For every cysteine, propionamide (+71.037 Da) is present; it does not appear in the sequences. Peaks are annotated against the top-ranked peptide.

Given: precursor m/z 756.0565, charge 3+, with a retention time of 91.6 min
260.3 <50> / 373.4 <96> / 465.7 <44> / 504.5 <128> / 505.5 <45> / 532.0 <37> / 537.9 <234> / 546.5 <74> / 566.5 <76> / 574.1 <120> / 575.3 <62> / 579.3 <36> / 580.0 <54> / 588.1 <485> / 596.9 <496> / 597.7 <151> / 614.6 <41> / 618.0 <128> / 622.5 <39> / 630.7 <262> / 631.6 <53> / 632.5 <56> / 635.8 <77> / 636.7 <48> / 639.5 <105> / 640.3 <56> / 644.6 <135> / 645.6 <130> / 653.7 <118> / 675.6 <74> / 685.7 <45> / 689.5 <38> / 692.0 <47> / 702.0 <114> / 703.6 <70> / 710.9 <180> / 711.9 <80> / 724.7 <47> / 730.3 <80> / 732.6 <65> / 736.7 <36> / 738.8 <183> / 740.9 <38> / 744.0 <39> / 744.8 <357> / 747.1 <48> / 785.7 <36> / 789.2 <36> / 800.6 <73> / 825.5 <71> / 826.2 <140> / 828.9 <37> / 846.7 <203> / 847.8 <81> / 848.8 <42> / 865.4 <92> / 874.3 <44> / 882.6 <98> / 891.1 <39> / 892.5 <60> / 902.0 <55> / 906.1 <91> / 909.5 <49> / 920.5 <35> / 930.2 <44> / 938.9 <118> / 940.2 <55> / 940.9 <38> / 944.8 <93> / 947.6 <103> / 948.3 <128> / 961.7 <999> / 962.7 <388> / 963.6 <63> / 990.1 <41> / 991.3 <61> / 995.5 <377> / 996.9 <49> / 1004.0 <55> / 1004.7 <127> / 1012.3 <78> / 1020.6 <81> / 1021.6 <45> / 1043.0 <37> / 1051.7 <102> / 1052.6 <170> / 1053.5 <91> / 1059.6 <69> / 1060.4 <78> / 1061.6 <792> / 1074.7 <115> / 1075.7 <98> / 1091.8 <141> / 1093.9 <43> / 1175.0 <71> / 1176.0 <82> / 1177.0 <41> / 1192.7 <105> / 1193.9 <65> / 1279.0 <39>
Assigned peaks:
y8 961.7
b11^2+ 596.9
b11-H2O^2+ 588.1
y8 M+1 962.7
y11^2+ 630.7
y9^2+ 537.9
b14^2+ 738.8
b12^2+ 653.7
y9 1074.7
b11 1192.7
b19-H2O^2+ 1051.7
y9 M+1 1075.7
b8 920.5
Top candidate: EDVNLMMSSGQILGIRFLDK [90%]
Modified residues: none; Elemental formula: C98H164N26O31S2; Mass error: -0.9 ppm; Intensity explained: 32%; Bond coverage: 5 of 19; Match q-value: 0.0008; Protein match: Zinc finger and BTB domain-containing protein 14 (ZBTB14, O43829); Observed mass: 2265.148 Da

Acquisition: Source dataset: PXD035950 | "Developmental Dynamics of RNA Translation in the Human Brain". Sample from Homo sapiens. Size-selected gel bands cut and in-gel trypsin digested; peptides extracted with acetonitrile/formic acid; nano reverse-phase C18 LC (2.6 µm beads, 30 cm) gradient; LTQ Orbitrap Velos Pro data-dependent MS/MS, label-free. Sample conditions: material: neurons. Cleavage enzyme: trypsin. The instrument was LTQ Orbitrap Velos, and the fragmentation method was CID. MS2 resolution: low (0.5 m/z tolerance).